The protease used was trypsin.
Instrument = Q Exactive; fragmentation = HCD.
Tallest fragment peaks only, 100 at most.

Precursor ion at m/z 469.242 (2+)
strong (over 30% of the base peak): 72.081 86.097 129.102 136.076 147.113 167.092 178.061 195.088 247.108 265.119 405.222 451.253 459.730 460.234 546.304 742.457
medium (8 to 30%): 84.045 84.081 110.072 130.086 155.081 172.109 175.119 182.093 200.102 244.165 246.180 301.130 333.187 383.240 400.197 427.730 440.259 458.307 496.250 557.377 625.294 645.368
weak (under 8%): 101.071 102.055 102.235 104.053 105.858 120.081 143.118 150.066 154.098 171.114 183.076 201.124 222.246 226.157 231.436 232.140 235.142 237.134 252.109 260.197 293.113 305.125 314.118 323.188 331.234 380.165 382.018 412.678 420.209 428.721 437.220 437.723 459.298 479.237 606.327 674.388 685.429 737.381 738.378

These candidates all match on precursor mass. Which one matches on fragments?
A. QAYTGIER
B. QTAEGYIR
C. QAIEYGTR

C. Ion matches (b and y): 3 for A, 1 for B and 6 for C.

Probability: 95%
Labelled peaks: y1 175.119 | y3 333.187 | y4 496.250 | y5 625.294 | y6 738.378 | b2 200.102 | b2-H2O 182.093 | b2-NH3 183.076 | a1 101.071 | a2 172.109 | parent-H2O++ 460.234 | imm. E-H2O 84.045 | imm. L/I 86.097 | imm. E 102.055 | imm. Y 136.076